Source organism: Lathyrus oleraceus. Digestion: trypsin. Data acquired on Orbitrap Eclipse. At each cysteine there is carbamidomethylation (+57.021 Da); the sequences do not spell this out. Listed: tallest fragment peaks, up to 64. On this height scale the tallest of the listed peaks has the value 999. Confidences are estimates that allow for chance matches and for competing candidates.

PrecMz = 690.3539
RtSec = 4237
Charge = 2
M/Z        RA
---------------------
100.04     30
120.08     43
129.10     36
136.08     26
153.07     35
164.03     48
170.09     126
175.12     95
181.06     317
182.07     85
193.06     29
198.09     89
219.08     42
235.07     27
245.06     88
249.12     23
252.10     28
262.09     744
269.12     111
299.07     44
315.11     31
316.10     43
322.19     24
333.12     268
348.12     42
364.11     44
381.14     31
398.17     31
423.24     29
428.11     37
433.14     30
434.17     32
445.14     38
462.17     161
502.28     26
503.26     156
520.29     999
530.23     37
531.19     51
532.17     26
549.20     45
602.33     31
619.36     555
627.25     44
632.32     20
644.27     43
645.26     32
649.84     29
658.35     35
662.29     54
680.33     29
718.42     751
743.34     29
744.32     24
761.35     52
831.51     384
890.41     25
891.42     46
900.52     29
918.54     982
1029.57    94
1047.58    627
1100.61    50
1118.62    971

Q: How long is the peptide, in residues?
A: Its length is 12 residues.

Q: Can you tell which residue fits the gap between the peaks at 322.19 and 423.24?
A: The spacing of 101.05 matches threonine (T), whose residue mass is 101.05.

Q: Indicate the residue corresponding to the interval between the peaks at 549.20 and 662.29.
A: The residue matching the gap of 113.09 is leucine or isoleucine (L/I), residue mass 113.08.

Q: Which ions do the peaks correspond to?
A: immonium F = 120.08; y1+ = 175.12; b2-CH4SO+ = 198.09; int. M[+15.9949]A = 219.08; b2-NH3+ = 245.06; int. TF = 249.12; b2+ = 262.09; b3-CH4SO+ = 269.12; b3-H2O+ = 315.11; b3-NH3+ = 316.10; y2+ = 322.19; b3+ = 333.12; int. M[+15.9949]AE = 348.12; b4-CH4SO+ = 398.17; y3+ = 423.24; a4+ = 434.17; b4-NH3+ = 445.14; b4+ = 462.17; y4-H2O+ = 502.28; y4-NH3+ = 503.26; y4+ = 520.29; b5-H2O+ = 531.19; b5-NH3+ = 532.17; b5+ = 549.20; y5-NH3+ = 602.33; y5+ = 619.36; b6-H2O+ = 644.27; b6-NH3+ = 645.26; parent-CH4SO++ = 658.35; b6+ = 662.29; y6+ = 718.42; b7-H2O+ = 743.34; b7-NH3+ = 744.32; b7+ = 761.35; y7+ = 831.51; y8-H2O+ = 900.52; y8+ = 918.54; y9-H2O+ = 1029.57; y9+ = 1047.58; y10-H2O+ = 1100.61; y10+ = 1118.62

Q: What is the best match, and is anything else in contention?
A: NM[+15.9949]AESLVVPTFR (confident)

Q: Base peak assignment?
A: The peak at m/z 520.29 is the ion y4+, which here means the last 4 residues (PTFR), charge 1+.